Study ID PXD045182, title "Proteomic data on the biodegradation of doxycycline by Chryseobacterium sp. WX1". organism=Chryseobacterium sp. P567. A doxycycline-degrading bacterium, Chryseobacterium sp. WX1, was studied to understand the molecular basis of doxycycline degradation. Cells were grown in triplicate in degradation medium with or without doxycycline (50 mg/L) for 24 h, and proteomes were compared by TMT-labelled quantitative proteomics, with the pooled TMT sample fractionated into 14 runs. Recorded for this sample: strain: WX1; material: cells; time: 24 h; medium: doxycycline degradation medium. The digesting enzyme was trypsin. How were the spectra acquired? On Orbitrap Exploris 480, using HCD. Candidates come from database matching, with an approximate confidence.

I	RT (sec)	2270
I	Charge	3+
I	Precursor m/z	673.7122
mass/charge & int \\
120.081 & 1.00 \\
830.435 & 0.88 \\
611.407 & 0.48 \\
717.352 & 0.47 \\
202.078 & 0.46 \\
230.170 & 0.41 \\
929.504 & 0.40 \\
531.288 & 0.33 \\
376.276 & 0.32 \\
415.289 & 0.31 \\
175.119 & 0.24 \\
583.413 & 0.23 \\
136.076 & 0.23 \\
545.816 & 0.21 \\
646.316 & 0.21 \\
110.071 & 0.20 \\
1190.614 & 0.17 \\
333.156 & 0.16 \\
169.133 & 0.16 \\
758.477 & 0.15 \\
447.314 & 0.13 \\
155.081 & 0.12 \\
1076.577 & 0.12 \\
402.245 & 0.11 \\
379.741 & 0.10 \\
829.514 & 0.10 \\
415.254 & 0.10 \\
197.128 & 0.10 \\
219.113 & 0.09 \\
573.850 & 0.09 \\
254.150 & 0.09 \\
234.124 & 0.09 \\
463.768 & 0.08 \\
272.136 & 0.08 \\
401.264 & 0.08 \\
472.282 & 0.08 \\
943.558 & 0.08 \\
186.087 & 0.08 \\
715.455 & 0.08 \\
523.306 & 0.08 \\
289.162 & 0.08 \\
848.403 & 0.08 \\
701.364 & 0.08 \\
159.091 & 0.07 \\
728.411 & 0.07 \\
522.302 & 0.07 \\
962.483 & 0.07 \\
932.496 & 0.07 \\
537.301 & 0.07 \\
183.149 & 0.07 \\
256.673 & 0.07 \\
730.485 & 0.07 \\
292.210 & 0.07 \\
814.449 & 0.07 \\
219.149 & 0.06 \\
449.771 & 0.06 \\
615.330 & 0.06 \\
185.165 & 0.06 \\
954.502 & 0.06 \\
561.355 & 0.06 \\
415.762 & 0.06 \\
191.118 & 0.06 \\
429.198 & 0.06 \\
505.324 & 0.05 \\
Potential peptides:
* K[TMT6plex]GPVFANFVLADEINR [98%]
Modifications: a TMT 6/10/11-plex tag on K1 | Molecular formula: C90[13C]4H148N23[15N]O25 | Theoretical neutral mass: 2018.1152 Da | Precursor error: -0.2 ppm | Intensity explained: 71% | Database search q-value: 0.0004 | Residues the ladder does not order: K1-G2
Peak labels: 120.081 -> immonium F; 830.435 -> y7; 611.407 -> b4; 717.352 -> y6; 230.170 -> cleaved tag; 929.504 -> y8; 531.288 -> y4; 415.289 -> b2; 175.119 -> y1; 583.413 -> a4; 545.816 -> b8(2+); 646.316 -> y5; 1190.614 -> y10; 333.156 -> internal FAN; 169.133 -> internal PV-CO; 758.477 -> b5; 155.081 -> internal GP; 1076.577 -> y9; 402.245 -> y3; 379.741 -> b5(2+); 829.514 -> b6; 197.128 -> internal PV; 219.113 -> internal FA; 254.150 -> internal GPV; 463.768 -> b7-NH3(2+); 272.136 -> y2-NH3; 472.282 -> b7(2+); 943.558 -> b7; 186.087 -> internal AN; 289.162 -> y2; 537.301 -> b8-NH3(2+); 256.673 -> b3(2+); 730.485 -> a5; 191.118 -> internal FA-CO; 429.198 -> internal LADE